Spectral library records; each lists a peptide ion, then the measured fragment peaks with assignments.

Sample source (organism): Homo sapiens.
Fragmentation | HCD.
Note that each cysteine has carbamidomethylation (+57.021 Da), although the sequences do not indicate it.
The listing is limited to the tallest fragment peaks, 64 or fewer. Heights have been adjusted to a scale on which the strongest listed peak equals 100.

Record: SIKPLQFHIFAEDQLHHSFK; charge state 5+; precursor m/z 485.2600
1) 110.072; 18 Imm-H
2) 120.081; 28 Imm-F
3) 128.107; 7
4) 129.102; 81 y1-H2O
5) 130.086; 7 y1-NH3
6) 136.076; 6
7) 147.113; 13 y1
8) 159.092; 10
9) 173.128; 100 a2
10) 175.119; 5
11) 183.149; 10
12) 197.128; 5
13) 201.123; 19 b2
14) 211.144; 5
15) 242.186; 11
16) 256.183; 5
17) 285.135; 5
18) 311.243; 8
19) 327.684; 6
20) 328.167; 8 y5++
21) 372.740; 7
22) 375.197; 7
23) 376.216; 5
24) 381.212; 7 y3
25) 388.255; 7
26) 398.217; 6 int. FHI
27) 420.723; 8
28) 430.253; 6
29) 440.231; 6 y7-NH3++
30) 462.276; 7
31) 476.278; 12 b8++
32) 476.769; 11
33) 503.292; 6
34) 506.255; 7 y8++
35) 517.297; 11
36) 518.271; 12 y4
37) 532.816; 5 b9++
38) 536.331; 18
39) 549.333; 9
40) 556.544; 8
41) 599.017; 10
42) 605.873; 11
43) 606.288; 9 y10++
44) 616.380; 9
45) 622.973; 5
46) 623.317; 9
47) 625.848; 6
48) 629.369; 5
49) 630.380; 14
50) 655.331; 12 y5
51) 679.828; 11 y11++
52) 680.328; 14 y11++ isotope
53) 682.355; 15
54) 698.689; 7 y17+++
55) 699.025; 14 y17+++ isotope
56) 736.867; 5
57) 737.377; 7
58) 751.422; 6
59) 759.420; 6
60) 768.409; 5 y6
61) 781.478; 6
62) 868.439; 10
63) 869.430; 5 y14-H2O++
64) 969.562; 33
Confidence: 0.99

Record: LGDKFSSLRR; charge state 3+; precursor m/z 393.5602
1) 112.088; 4 Imm-R-NH3
2) 120.081; 10 Imm-F
3) 127.051; 4
4) 129.103; 41
5) 143.118; 5 a2
6) 157.109; 3 y1-H2O
7) 158.093; 2 y1-NH3
8) 171.113; 6 b2
9) 175.120; 41 y1
10) 207.114; 4 int. FS-CO
11) 209.093; 4
12) 217.098; 3 int. FS-H2O
13) 226.119; 13
14) 231.150; 3
15) 235.108; 2 int. FS
16) 244.130; 4 int. DK
17) 258.162; 3
18) 265.131; 2
19) 274.120; 4
20) 283.141; 8
21) 292.841; 6
22) 298.517; 3 y7+++
23) 309.689; 10 y5++
24) 336.858; 3 y8+++
25) 349.863; 3
26) 355.866; 12 y9+++
27) 374.217; 3 y6-H2O++
28) 383.223; 42 y6++
29) 427.283; 2 y3-NH3
30) 430.202; 4
31) 438.266; 8 y7-H2O++
32) 438.759; 12 y7-NH3++
33) 444.259; 4 int. SSLR
34) 447.271; 100 y7++
35) 448.220; 6 int. GDKF
36) 462.269; 6
37) 493.783; 5
38) 496.272; 4 y8-NH3++
39) 504.785; 16 y8++
40) 514.312; 6 y4-NH3
41) 515.304; 2
42) 515.782; 3
43) 516.275; 2
44) 518.294; 2
45) 524.290; 13 y9-H2O++
46) 524.786; 13 y9-NH3++
47) 531.338; 3 y4
48) 533.296; 85 y9++
49) 558.338; 8
50) 576.350; 2
51) 583.333; 2
52) 591.328; 6
53) 600.359; 3 y5-H2O
54) 601.345; 23 y5-NH3
55) 609.338; 8
56) 618.372; 9 y5
57) 705.407; 7
58) 719.422; 7
59) 723.420; 2
60) 737.434; 5
61) 748.414; 18 y6-NH3
62) 765.438; 6 y6
63) 891.471; 5
64) 909.485; 5
Confidence: 0.99

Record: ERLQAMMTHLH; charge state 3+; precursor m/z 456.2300
1) 110.072; 28 Imm-H
2) 120.081; 20
3) 129.103; 8
4) 136.076; 10
5) 145.097; 4
6) 156.077; 24 y1
7) 157.134; 21
8) 173.093; 4
9) 175.119; 26
10) 185.129; 9
11) 223.156; 4
12) 239.114; 14
13) 241.148; 4
14) 250.154; 4
15) 251.151; 18 y2-H2O
16) 255.145; 14 b4-H2O++
17) 264.152; 5 b4++
18) 269.125; 5 b2-NH3
19) 269.161; 20 y2
20) 312.179; 4
21) 319.658; 5 y5++
22) 336.662; 4
23) 338.182; 11
24) 352.199; 20 int. THL
25) 363.711; 8
26) 370.154; 28 int. MTH
27) 398.250; 9 int. RLQ
28) 399.233; 4 b3
29) 406.221; 13 y3
30) 416.262; 8
31) 425.261; 10
32) 439.230; 24
33) 450.227; 4 precursor-H2O+++
34) 465.961; 5
35) 470.273; 18
36) 483.237; 20 int. MTHL
37) 507.269; 43 y4
38) 527.296; 37 b4
39) 535.264; 19
40) 536.251; 25
41) 539.291; 10
42) 553.274; 74
43) 570.337; 39 a5
44) 571.263; 4
45) 573.281; 13
46) 580.323; 4 b5-H2O
47) 581.308; 10 b5-NH3
48) 598.238; 4
49) 598.332; 100 b5
50) 620.294; 12 y5-H2O
51) 638.304; 38 y5
52) 649.327; 7
53) 666.359; 5
54) 674.332; 12
55) 691.354; 15
56) 700.311; 37
57) 701.305; 4
58) 701.383; 10 a6
59) 702.319; 48
60) 712.352; 4 b6-NH3
61) 725.404; 23
62) 729.371; 38 b6
63) 769.354; 5 y6
64) 840.386; 4 y7
Confidence: 0.99

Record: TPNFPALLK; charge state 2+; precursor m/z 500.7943
1) 110.071; 6
2) 120.081; 27 Imm-F
3) 129.102; 29 y1-H2O
4) 130.065; 9
5) 130.086; 24 y1-NH3
6) 136.075; 6
7) 147.112; 37 y1
8) 153.102; 7
9) 157.133; 7 int. AL-CO
10) 159.091; 15
11) 167.081; 6
12) 169.097; 16 int. PA
13) 169.133; 5
14) 171.112; 37 a2
15) 175.118; 8
16) 181.096; 5 b2-H2O
17) 184.107; 5 int. PN-CO
18) 185.127; 5 int. AL
19) 199.107; 30 b2
20) 212.102; 45 int. PN
21) 232.139; 5
22) 234.123; 16 int. NF-CO
23) 242.185; 5 y2-H2O
24) 260.196; 24 y2
25) 262.118; 7 int. NF
26) 271.189; 7 y5++
27) 282.180; 33 int. PAL
28) 295.139; 7 b3-H2O
29) 313.150; 7 b3
30) 316.163; 6 int. FPA
31) 359.170; 20 int. PNF
32) 367.270; 8
33) 373.278; 11 y3
34) 395.264; 15 int. PALL
35) 401.251; 5
36) 429.248; 8 int. FPAL
37) 430.207; 5 int. NFPA
38) 432.221; 9 a4
39) 441.758; 22 y8-NH3++
40) 444.315; 10 y4
41) 450.269; 74 y8++
42) 460.221; 9 b4
43) 461.246; 24
44) 492.283; 6 precursor-NH3++
45) 510.232; 6
46) 526.263; 5
47) 527.261; 7 int. PNFPA
48) 539.302; 6
49) 541.369; 100 y5
50) 543.292; 6
51) 623.318; 7
52) 628.297; 8
53) 640.343; 11 int. PNFPAL
54) 656.374; 5
55) 670.414; 18
56) 688.436; 56 y6
57) 704.340; 7
58) 723.378; 6 b7-H2O
59) 724.373; 6
60) 741.385; 7 b7
61) 785.454; 11 y7-NH3
62) 802.478; 73 y7
63) 817.474; 6
64) 899.535; 10 y8
Confidence: 0.99

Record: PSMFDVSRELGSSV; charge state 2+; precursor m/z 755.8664
1) 104.053; 34 Imm-M
2) 110.072; 13
3) 118.087; 14 y1
4) 120.081; 27 Imm-F
5) 129.103; 15
6) 130.087; 10
7) 136.076; 12
8) 143.118; 9 int. LG-CO
9) 147.113; 21
10) 157.098; 64 a2
11) 159.113; 15
12) 167.082; 68 b2-H2O
13) 171.113; 9 int. LG
14) 175.072; 15 int. SS
15) 183.149; 11
16) 185.092; 100 b2
17) 185.165; 26
18) 187.108; 20 y2-H2O
19) 201.124; 10
20) 205.119; 55 y2
21) 213.160; 18
22) 214.083; 10
23) 217.082; 9
24) 251.122; 9
25) 258.145; 11 int. LGS
26) 298.123; 60 b3-H2O
27) 316.133; 41 b3
28) 328.187; 59
29) 331.163; 12 y4-H2O
30) 435.207; 26 a4
31) 463.200; 13 b4
32) 525.240; 24 b9++
33) 532.226; 10
34) 536.748; 18
35) 567.783; 9
36) 578.228; 36 b5
37) 581.782; 16 b10++
38) 610.294; 14 b11++
39) 644.800; 10 b12-H2O++
40) 653.808; 16 b12++
41) 679.316; 12
42) 688.317; 14 b13-H2O++
43) 694.899; 14
44) 737.856; 9
45) 746.859; 12 precursor-H2O++
46) 747.395; 18 y7
47) 780.452; 9
48) 815.464; 9
49) 815.972; 12
50) 834.435; 73 y8
51) 920.428; 9 b8
52) 933.500; 61 y9
53) 1030.513; 9 y10-H2O
54) 1048.528; 75 y10
55) 1049.513; 37
56) 1050.499; 9
57) 1072.487; 32
58) 1134.552; 10
59) 1162.556; 21 b10
60) 1195.598; 82 y11
61) 1219.589; 11 b11
62) 1306.603; 12 b12
63) 1326.639; 44 y12
64) 1413.672; 38 y13
Confidence: 0.99